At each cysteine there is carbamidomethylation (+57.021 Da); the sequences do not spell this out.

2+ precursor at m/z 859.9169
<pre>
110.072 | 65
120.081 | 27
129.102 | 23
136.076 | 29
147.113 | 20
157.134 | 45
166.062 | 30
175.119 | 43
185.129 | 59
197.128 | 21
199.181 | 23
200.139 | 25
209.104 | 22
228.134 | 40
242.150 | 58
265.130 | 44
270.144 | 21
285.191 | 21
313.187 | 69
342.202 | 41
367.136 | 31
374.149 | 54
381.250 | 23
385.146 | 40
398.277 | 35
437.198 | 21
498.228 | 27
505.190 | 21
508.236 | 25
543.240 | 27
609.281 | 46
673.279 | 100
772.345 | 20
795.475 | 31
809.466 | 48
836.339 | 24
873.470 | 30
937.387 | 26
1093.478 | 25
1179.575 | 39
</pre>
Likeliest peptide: ALAGLAEGVTYPAMH[Oxidation]AM
ID confidence: 40%
Alternatives: ALAGLAEGVTYPAM[Oxidation]HAM (confidence 35%); ALAGLAEGVTYPAMHAM[Oxidation] (confidence 25%)
The fragments leave the site open.
Neutral mass: 1717.819 Da
Ions assigned under the best match: y3+ = 374.149 | y4+ = 505.190 | y6+ = 673.279 | y7+ = 836.339 | y8+ = 937.387 | y10+ = 1093.478 | b2+ = 185.129 | b4+ = 313.187 | a2+ = 157.134 | a4+ = 285.191 | LAG internal = 242.150 | immonium H = 110.072 | immonium Y = 136.076

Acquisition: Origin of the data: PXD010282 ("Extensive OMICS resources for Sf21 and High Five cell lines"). Species listed for the study: Spodoptera frugiperda and Trichoplusia ni. Recorded for this sample: strain: Sf21; material: cells; extract: tryptic peptides, high pH reversed-phase prefractionated; method: MaxQuant Andromeda peak list, HCD FTMS. Enzyme: trypsin. The peak lists were processed by MaxQuant, which moves fragments of known charge to their 1+ m/z.